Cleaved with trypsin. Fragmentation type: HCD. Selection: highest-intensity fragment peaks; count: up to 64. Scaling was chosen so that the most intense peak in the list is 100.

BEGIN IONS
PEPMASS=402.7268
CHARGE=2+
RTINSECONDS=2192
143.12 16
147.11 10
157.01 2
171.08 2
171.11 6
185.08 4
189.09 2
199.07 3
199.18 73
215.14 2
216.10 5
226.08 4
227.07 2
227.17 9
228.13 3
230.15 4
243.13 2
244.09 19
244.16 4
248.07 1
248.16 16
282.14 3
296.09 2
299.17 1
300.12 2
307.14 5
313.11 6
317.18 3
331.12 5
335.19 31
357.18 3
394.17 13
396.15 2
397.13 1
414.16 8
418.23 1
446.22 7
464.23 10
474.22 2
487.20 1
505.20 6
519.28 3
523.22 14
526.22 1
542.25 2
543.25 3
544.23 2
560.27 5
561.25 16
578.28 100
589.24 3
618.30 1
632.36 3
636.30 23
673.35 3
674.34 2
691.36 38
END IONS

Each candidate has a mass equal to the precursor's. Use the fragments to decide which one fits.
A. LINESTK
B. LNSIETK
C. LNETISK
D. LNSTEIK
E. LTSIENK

Answer: A (LINESTK). Count the b and y ions that match: 7 for A, 4 for B, 4 for C, 3 for D and 3 for E.

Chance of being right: 99%
Annotated peaks: 147.11 = y1+ | 248.16 = y2+ | 335.19 = y3+ | 464.23 = y4+ | 578.28 = y5+ | 691.36 = y6+ | 227.17 = b2+ | 230.15 = y2-H2O+ | 317.18 = y3-H2O+ | 446.22 = y4-H2O+ | 560.27 = y5-H2O+ | 561.25 = y5-NH3+ | 673.35 = y6-H2O+ | 674.34 = y6-NH3+ | 199.18 = a2+ | 171.08 = int. ST-H2O | 189.09 = int. ST | 216.10 = int. NE-CO | 226.08 = int. NE-H2O | 228.13 = int. IN | 244.09 = int. NE | 313.11 = int. NES-H2O | 331.12 = int. NES | 357.18 = int. INE